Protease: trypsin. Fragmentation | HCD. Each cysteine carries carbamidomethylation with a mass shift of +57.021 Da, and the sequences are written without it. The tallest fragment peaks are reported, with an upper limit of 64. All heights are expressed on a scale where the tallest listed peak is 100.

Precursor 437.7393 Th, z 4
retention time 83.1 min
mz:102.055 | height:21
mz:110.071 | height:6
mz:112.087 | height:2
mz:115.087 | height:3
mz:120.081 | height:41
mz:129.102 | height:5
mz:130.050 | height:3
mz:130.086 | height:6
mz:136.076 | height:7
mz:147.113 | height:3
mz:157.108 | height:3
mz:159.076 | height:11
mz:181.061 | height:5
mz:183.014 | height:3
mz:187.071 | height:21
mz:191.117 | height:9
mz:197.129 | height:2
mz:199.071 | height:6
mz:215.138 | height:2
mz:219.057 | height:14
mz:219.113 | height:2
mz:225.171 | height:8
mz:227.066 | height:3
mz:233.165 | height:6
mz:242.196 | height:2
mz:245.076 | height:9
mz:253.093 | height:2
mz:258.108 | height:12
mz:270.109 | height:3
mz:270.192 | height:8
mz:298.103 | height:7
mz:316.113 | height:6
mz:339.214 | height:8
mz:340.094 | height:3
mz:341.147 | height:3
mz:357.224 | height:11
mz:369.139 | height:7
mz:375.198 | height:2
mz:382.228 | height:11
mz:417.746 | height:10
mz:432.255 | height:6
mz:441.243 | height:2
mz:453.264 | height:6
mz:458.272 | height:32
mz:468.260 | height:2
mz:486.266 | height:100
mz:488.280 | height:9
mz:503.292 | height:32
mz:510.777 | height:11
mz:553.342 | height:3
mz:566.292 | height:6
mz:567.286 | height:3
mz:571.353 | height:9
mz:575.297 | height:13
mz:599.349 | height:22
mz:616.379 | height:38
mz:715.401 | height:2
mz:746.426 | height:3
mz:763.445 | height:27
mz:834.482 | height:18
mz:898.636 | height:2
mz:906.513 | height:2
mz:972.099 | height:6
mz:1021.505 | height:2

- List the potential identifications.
  RISEIEDAAFLAREK
Probability correct: 0.99

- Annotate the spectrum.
  102.055 = immonium E | 112.087 = immonium R-17 | 120.081 = immonium F | 129.102 = y1-18 | 130.086 = y1-17 | 147.113 = y1 | 159.076 = int(DA-28) | 187.071 = int(DA) | 191.117 = int(AF-28) | 219.113 = int(AF) | 227.066 = int(ED-18) | 242.196 = a2 | 245.076 = int(ED) | 258.108 = int(DAA) | 270.192 = b2 | 298.103 = int(EDA-18) | 316.113 = int(EDA) | 339.214 = b3-18 | 357.224 = b3 | 382.228 = y6(2+) | 417.746 = y7(2+) | 432.255 = y3 | 453.264 = y8(2+) | 458.272 = a4 | 468.260 = b4-18 | 486.266 = b4 | 503.292 = y4 | 510.777 = y9(2+) | 566.292 = y10-18(2+) | 571.353 = a5 | 575.297 = y10(2+) | 599.349 = b5 | 616.379 = y5 | 746.426 = y6-17 | 763.445 = y6 | 834.482 = y7